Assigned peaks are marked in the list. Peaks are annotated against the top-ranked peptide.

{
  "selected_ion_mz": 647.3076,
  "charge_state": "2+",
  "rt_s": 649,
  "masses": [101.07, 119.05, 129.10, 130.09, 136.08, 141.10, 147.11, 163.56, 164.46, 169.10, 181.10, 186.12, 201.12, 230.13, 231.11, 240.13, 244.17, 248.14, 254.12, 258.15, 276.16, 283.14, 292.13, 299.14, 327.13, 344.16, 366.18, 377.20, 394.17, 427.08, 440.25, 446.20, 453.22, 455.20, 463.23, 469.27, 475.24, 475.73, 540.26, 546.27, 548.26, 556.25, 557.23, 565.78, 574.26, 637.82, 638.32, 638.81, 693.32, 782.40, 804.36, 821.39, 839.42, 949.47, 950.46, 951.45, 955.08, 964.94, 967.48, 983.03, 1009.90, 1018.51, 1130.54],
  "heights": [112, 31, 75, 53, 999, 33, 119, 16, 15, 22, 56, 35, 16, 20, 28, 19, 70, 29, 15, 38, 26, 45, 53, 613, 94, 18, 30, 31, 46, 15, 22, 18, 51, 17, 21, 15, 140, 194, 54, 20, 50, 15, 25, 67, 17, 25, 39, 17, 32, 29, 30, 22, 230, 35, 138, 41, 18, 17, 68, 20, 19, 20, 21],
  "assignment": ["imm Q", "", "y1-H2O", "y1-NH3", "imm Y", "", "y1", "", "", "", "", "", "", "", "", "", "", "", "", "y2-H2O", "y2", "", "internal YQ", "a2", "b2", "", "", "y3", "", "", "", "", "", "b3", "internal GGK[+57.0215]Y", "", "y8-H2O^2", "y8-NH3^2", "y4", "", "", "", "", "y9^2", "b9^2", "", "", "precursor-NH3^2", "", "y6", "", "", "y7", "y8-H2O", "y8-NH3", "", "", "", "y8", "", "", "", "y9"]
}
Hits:
  YYQGGK[+57.0215]YTEK (0.75)
  other (0.25)
Measured neutral mass: 1292.601 Da

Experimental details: Sample species: Salmo salar. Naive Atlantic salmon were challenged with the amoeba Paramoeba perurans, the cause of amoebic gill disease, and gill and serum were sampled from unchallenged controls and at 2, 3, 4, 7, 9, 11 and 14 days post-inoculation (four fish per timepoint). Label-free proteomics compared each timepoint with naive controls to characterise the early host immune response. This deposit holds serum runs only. Recorded for this sample: material: blood serum. Cleavage enzyme: trypsin. Instrument = Q Exactive; fragmentation = HCD.